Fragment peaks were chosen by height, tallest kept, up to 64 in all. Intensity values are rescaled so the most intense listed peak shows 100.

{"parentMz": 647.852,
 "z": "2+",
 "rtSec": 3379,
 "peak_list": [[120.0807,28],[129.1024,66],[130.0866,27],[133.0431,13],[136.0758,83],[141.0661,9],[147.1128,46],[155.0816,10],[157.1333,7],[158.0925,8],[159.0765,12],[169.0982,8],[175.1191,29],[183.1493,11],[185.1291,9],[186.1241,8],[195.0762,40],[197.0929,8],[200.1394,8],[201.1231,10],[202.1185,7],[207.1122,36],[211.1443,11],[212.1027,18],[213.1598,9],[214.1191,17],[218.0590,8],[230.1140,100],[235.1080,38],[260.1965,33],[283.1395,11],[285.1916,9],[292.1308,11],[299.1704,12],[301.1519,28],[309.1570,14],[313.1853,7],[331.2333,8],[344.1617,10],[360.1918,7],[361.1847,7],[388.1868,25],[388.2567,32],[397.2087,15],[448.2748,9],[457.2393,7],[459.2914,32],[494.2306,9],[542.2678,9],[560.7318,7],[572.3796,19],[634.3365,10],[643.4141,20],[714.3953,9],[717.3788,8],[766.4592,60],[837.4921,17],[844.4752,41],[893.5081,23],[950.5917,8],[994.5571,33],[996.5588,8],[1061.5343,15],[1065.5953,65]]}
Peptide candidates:
1) TQATSYALAGALK, 0.99
Elemental formula: C57H95N15O19; Backbone bonds with an ion: 10 of 12; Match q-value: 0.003; Observed mass: 1293.689 Da; Cleavage: one end was not made by the enzyme; Residues the ladder does not order: T1-Q2, S5-Y6
Fragment matches: 129.1024 -> y(1)-H2O, 130.0866 -> y(1)-NH3, 136.0758 -> Imm-Y, 147.1128 -> y(1), 157.1333 -> int(AL-CO), 185.1291 -> int(AL), 202.1185 -> a(2), 207.1122 -> int(YA-CO), 212.1027 -> b(2)-H2O, 230.1140 -> b(2), 235.1080 -> int(YA), 260.1965 -> y(2), 283.1395 -> b(3)-H2O, 301.1519 -> b(3), 313.1853 -> int(ALAG), 331.2333 -> y(3), 388.2567 -> y(4), 459.2914 -> y(5), 572.3796 -> y(6), 643.4141 -> y(7), 893.5081 -> y(9), 994.5571 -> y(10), 1065.5953 -> y(11)

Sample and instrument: Sample details: organism: Clostridium kluyveri-dominated enrichment culture; material: cell pellet; medium: mineral medium. Enzyme used for proteolysis: trypsin. The mass spectrometer used was Q Exactive, with HCD as the fragmentation method.